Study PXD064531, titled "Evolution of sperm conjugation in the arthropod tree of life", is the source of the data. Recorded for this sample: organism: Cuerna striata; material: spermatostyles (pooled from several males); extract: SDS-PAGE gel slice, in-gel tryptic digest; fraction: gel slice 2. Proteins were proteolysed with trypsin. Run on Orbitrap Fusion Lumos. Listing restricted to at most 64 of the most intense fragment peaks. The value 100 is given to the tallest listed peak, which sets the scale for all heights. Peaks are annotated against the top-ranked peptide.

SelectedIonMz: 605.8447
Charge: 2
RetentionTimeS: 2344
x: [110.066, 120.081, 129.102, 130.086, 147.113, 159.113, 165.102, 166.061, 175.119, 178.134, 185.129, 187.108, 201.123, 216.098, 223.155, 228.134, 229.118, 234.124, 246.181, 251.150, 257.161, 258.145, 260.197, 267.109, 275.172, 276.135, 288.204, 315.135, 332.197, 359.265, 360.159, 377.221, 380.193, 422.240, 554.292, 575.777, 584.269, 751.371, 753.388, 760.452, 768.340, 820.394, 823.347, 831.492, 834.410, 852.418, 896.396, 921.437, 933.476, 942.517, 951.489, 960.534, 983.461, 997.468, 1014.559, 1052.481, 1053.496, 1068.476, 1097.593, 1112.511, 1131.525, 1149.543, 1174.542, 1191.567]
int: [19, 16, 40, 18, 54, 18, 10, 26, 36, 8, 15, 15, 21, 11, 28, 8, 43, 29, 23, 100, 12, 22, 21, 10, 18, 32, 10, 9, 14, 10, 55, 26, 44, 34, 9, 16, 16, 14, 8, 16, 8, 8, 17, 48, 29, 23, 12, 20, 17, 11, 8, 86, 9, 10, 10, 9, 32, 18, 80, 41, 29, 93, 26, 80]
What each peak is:
ion	m/z
y1-H2O	129.10
y1-NH3	130.09
y1	147.11
a2	223.16
b2	251.15
y2	260.20
y3	359.27
b3	380.19
b8	751.37
y8	760.45
y9	831.49
b9-H2O	834.41
b9	852.42
b10-H2O	933.48
y10-H2O	942.52
b10	951.49
y10	960.53
y11	1097.59
What it could be:
* LHEAGTAATVIK	99%
Molecular formula: C53H91N15O17 | Calculated monoisotopic mass: 1209.6717 Da | Precursor mass error: +2.6 ppm | Backbone bonds with an ion: 8 of 11 | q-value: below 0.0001 | Order not fixed by the main ion series: G5-A8